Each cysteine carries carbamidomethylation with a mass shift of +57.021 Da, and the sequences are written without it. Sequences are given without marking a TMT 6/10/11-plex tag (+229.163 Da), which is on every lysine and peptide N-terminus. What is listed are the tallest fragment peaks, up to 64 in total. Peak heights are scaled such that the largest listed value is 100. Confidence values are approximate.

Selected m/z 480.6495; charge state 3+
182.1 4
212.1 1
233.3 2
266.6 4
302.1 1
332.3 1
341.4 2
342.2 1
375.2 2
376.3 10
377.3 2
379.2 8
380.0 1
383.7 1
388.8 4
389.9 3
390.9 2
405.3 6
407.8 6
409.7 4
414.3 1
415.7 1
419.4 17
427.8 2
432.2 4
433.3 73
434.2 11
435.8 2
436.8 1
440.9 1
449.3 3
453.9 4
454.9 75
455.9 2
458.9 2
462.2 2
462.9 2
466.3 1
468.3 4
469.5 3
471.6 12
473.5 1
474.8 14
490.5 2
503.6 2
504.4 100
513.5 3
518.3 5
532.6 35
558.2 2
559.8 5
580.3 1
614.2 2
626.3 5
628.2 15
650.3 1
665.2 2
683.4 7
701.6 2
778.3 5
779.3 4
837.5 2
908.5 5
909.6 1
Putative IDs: {"IAVIGPGAVGK": "99%"}
Modified residues: only the fixed ones
Elemental formula: C61[13C]8H120N14[15N]2O16
Monoisotopic mass: 1438.9277 Da
Mass error: -0.7 ppm
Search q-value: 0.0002
Protein: Ras small GTPase (PAPYR_6412, A0ABQ8UJA1)
Position in protein: 97-107
Peaks accounted for: 266.6 y(3)^2+, 376.3 y(1), 377.3 y(1) iso1, 379.2 y(6)^2+, 407.8 y(7)^2+, 419.4 b(7)^2+, 433.3 y(2), 434.2 y(2) iso1, 454.9 b(8)^2+, 474.8 prec-H2O^3+, 504.4 b(9)^2+, 513.5 b(3), 532.6 b(10)^2+, 626.3 b(4), 683.4 b(5), 837.5 b(7), 908.5 b(8), 909.6 b(8) iso1

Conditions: organism=Paratrimastix pyriformis. The digest was prepared with trypsin. MS2 spectra: CID, acquired on Orbitrap Fusion. Fragment m/z values are accurate only to about 0.5.